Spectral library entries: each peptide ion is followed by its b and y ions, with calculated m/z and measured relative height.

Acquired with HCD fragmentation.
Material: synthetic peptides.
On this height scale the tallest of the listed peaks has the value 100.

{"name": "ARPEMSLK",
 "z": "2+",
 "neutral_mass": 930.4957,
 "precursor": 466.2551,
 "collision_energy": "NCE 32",
 "data": [[147.11, 70, "y1"], [228.15, 17, "b2"], [260.20, 17, "y2"], [293.14, 1, "b5++"], [336.66, 10, "b6++"], [347.23, 8, "y3"], [352.69, 6, "y6++"], [430.74, 1, "y7++"], [454.24, 29, "b4"], [478.27, 9, "y4"], [585.28, 28, "b5"], [607.31, 2, "y5"], [672.31, 100, "b6"], [704.36, 25, "y6"], [785.40, 52, "b7"]]}

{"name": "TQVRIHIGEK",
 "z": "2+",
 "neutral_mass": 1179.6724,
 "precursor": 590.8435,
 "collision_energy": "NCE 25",
 "data": [[147.11, 44, "y1"], [230.11, 17, "b2"], [276.16, 17, "y2"], [329.18, 6, "b3"], [333.18, 59, "y3"], [368.22, 7, "b6++"], [424.76, 6, "b7++"], [446.26, 44, "y4"], [453.27, 14, "b8++"], [485.28, 7, "b4"], [517.79, 100, "b9++"], [540.32, 6, "y9++"], [583.32, 8, "y5"], [598.37, 11, "b5"], [696.40, 4, "y6"], [735.43, 45, "b6"], [848.51, 49, "b7"], [852.51, 4, "y7"], [905.53, 14, "b8"], [951.57, 13, "y8"], [1034.57, 23, "b9"]]}

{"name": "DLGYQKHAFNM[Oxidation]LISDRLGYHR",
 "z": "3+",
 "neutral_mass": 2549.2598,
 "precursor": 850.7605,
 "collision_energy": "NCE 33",
 "data": [[175.12, 100, "y1"], [229.12, 38, "b2"], [286.14, 71, "b3"], [312.18, 5, "y2"], [401.23, 48, "y6++"], [449.20, 21, "b4"], [502.26, 7, "y8++"], [532.26, 10, "y4"], [558.80, 5, "y9++"], [577.26, 7, "b5"], [615.34, 5, "y10++"], [645.35, 19, "y5"], [705.36, 5, "b6"], [745.88, 7, "y12++"], [801.45, 21, "y6"], [819.41, 24, "y13++"], [854.93, 60, "y14++"], [913.45, 7, "b8"], [923.46, 83, "y15++"], [987.51, 36, "y16++"], [1051.54, 21, "y17++"], [1161.58, 7, "y19++"]]}

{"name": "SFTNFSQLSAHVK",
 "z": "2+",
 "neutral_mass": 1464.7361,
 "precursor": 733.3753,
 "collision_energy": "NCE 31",
 "data": [[147.11, 11, "y1"], [235.11, 49, "b2"], [246.18, 14, "y2"], [336.16, 16, "b3"], [383.24, 26, "y3"], [435.25, 2, "y8++"], [450.20, 8, "b4"], [454.28, 16, "y4"], [508.78, 6, "y9++"], [541.31, 45, "y5"], [565.80, 7, "y10++"], [597.27, 12, "b5"], [616.33, 22, "y11++"], [654.39, 36, "y6"], [684.30, 2, "b6"], [689.86, 3, "y12++"], [782.45, 20, "y7"], [812.36, 2, "b7"], [869.48, 100, "y8"], [925.44, 2, "b8"], [1016.55, 49, "y9"], [1130.60, 35, "y10"], [1220.57, 4, "b11"], [1231.64, 33, "y11"], [1319.64, 2, "b12"]]}

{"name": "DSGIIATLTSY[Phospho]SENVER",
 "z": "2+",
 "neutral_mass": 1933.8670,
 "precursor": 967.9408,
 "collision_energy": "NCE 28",
 "data": [[175.12, 9, "y1"], [260.09, 21, "b3"], [304.16, 6, "y2"], [373.17, 48, "b4"], [403.23, 3, "y3"], [486.26, 19, "b5"], [517.27, 8, "y4"], [557.29, 10, "b6"], [582.73, 2, "y9++"], [646.32, 2, "y5"], [658.34, 8, "b7"], [733.35, 12, "y6"], [872.47, 3, "b9"], [976.38, 18, "y7"], [1063.41, 40, "y8"], [1164.46, 100, "y9"], [1277.54, 42, "y10"], [1378.59, 57, "y11"], [1449.63, 57, "y12"], [1562.71, 25, "y13"]]}

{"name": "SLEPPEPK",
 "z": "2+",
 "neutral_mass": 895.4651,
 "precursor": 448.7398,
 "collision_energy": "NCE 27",
 "data": [[147.11, 3, "y1"], [201.12, 50, "b2"], [235.63, 2, "y4++"], [244.17, 19, "y2"], [284.16, 7, "y5++"], [330.17, 7, "b3"], [373.21, 2, "y3"], [470.26, 14, "y4"], [567.31, 100, "y5"], [696.36, 32, "y6"]]}

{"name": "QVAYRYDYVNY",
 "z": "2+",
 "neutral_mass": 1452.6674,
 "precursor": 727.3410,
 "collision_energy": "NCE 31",
 "data": [[182.08, 57, "y1"], [228.13, 34, "b2"], [296.12, 100, "y2"], [299.17, 12, "b3"], [391.20, 2, "b6++"], [395.19, 4, "y3"], [448.72, 4, "b7++"], [530.25, 16, "b8++"], [579.78, 2, "b9++"], [618.34, 8, "b5"], [636.80, 3, "b10++"], [781.40, 4, "b6"], [896.43, 57, "b7"], [992.45, 8, "y7"], [1059.49, 75, "b8"], [1155.51, 17, "y8"], [1158.56, 82, "b9"], [1226.55, 74, "y9"], [1272.60, 17, "b10"], [1325.62, 3, "y10"]]}

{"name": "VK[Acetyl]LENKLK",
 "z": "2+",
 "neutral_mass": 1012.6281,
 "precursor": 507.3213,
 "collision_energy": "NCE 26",
 "data": [[147.11, 15, "y1"], [260.20, 6, "y2"], [270.18, 55, "b2"], [383.27, 8, "b3"], [388.29, 2, "y3"], [457.79, 53, "y7++"], [502.33, 8, "y4"], [512.31, 4, "b4"], [626.35, 3, "b5"], [631.38, 20, "y5"], [744.46, 100, "y6"], [754.45, 5, "b6"], [867.53, 17, "b7"], [914.57, 13, "y7"]]}

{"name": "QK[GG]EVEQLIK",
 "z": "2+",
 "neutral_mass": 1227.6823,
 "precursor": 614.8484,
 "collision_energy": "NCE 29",
 "data": [[147.11, 75, "y1"], [260.20, 46, "y2"], [371.20, 14, "b2"], [373.28, 22, "y3"], [428.71, 6, "b6++"], [485.25, 4, "b7++"], [500.25, 7, "b3"], [501.34, 27, "y4"], [550.82, 13, "y8++"], [599.31, 11, "b4"], [630.38, 65, "y5"], [728.36, 6, "b5"], [729.45, 57, "y6"], [856.42, 12, "b6"], [858.49, 100, "y7"], [969.50, 13, "b7"], [1082.58, 4, "b8"], [1100.63, 6, "y8"]]}